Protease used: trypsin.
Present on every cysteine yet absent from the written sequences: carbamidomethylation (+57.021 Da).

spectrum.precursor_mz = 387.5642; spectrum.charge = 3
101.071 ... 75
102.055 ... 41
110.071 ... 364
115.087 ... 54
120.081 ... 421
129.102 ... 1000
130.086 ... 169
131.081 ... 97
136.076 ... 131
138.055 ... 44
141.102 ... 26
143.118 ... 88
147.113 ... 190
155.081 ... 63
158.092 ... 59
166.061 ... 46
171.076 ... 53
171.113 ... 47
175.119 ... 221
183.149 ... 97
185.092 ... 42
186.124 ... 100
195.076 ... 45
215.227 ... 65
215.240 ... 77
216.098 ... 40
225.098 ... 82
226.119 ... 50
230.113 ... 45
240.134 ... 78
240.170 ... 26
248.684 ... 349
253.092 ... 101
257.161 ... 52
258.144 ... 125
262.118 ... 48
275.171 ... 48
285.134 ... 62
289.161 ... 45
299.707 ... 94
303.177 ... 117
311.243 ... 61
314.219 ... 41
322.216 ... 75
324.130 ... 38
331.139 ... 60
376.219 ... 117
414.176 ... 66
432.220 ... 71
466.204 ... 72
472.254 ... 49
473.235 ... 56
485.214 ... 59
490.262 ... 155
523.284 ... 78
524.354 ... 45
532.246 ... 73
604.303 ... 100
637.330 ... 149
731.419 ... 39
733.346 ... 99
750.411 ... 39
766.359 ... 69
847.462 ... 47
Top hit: GKKPIFNTQK
ID confidence: confident, 99%
Other candidates: n/a
Mods: none
Molecular formula: C53H89N15O14
Precursor error: -0.5 ppm
Bonds covered: 8 of 9
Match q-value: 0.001
Fragment assignments: y1 at 147.113, y2 at 275.171, y3 at 376.219, y4 at 490.262, y5 at 637.330, y6 at 750.411, y7 at 847.462, b2 at 186.124, b3 at 314.219, b5 at 524.354, y1-H2O at 129.102, y1-NH3 at 130.086, y2-H2O at 257.161, y2-NH3 at 258.144, y4-H2O at 472.254, y4-NH3 at 473.235, imm. Q at 101.071, imm. F at 120.081